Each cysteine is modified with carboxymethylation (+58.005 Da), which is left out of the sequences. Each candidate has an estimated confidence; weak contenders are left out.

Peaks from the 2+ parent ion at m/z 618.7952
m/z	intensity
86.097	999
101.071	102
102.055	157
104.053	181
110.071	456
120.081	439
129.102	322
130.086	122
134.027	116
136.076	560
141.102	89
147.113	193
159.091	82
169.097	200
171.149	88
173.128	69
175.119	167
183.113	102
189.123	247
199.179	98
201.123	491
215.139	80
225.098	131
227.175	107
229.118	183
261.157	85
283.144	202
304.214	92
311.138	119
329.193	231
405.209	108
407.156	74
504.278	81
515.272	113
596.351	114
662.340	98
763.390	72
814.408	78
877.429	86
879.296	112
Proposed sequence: EVMNTFWPGR [very strong]
Modifications: none
Monoisotopic mass: 1235.5757 Da
Precursor mass error: +0.1 ppm
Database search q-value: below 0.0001
Neutral mass: 1235.576 Da
Order taken from the database: E1-V2, P8-G9
Assigned peaks:
mz,ion
102.06,a1+
104.05,imm. M
120.08,imm. F
159.09,imm. W
175.12,y1+
201.12,a2+
229.12,b2+
329.19,y3+
515.27,y4+
662.34,y5+
763.39,y6+
877.43,y7+

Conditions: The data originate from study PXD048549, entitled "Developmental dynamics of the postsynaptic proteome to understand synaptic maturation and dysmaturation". Organisms in this study: Callithrix jacchus and Mus musculus. Conditions of this sample: health: normal; time: adult; extract: postsynaptic density fraction. Digestion enzyme: trypsin. The measurements used Q Exactive HF-X as the mass spectrometer and HCD for fragmentation.